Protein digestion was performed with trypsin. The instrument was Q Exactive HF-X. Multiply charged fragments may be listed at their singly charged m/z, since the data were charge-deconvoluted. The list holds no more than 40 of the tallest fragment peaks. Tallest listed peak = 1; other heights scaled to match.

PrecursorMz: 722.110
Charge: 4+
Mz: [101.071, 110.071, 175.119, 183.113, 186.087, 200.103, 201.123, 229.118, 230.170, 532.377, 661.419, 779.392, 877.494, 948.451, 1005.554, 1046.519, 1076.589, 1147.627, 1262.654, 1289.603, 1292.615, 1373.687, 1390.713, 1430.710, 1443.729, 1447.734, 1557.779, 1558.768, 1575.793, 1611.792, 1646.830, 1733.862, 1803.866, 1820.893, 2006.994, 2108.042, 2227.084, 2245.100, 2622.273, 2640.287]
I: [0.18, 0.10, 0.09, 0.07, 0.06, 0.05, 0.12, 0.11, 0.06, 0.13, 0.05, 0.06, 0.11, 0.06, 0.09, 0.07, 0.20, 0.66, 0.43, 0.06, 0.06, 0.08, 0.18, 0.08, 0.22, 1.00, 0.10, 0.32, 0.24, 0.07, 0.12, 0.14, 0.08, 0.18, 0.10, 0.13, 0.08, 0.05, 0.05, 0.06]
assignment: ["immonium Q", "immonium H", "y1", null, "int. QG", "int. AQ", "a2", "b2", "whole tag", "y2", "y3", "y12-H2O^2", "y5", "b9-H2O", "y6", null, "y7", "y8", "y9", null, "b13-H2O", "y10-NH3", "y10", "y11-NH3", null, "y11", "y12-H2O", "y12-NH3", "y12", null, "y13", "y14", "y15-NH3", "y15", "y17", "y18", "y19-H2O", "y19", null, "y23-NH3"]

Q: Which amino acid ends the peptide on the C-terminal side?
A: Residue: arginine (R).

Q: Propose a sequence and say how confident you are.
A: LDQGNLHTSVSSAQGQDAAQSEEK[TMT6plex]R, firm

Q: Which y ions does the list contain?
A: y1, y2, y3, y5, y6, y7, y8, y9, y10, y11, y12, y13, y14, y15, y17, y18 and y19.